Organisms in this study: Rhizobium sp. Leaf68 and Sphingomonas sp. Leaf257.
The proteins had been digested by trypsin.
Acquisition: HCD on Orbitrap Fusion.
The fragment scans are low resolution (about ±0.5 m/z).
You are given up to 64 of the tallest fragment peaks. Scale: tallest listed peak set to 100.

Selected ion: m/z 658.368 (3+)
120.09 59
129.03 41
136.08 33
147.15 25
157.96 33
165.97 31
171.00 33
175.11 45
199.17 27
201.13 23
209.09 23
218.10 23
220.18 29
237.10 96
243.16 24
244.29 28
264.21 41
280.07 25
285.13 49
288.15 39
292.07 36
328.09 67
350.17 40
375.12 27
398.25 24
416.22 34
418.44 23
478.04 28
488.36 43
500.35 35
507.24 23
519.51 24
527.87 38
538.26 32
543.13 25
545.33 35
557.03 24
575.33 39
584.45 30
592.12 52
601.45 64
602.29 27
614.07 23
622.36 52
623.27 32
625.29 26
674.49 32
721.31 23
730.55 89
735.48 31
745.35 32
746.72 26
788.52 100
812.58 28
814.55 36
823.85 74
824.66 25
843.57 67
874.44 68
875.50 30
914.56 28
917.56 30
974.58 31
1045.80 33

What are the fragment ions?
175.11 = y1; 288.15 = y2; 375.12 = y3; 488.36 = y4; 601.45 = y5; 730.55 = y6; 843.57 = y7; 974.58 = y8; 812.58 = y14++; 237.10 = b2; 350.17 = b3; 500.35 = b9++; 622.36 = b11++; 584.45 = y5-NH3; 209.09 = a2; 136.08 = immonium Y; 602.29 = y5 isotope

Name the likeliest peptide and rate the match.
VHLTGKEYAMLELLSLR (very strong)

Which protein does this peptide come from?
Chemotaxis protein CheY (HKX05_07920, A0A147IRP4, Sphingomonas sanguinis), residues 148 to 164; it is shared, with other genes numbering 3.

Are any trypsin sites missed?
Uncut after K6; total 1.

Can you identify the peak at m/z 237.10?
The ion b2 gives the peak at m/z 237.10; it corresponds to the first 2 residues (VH), charge 1+.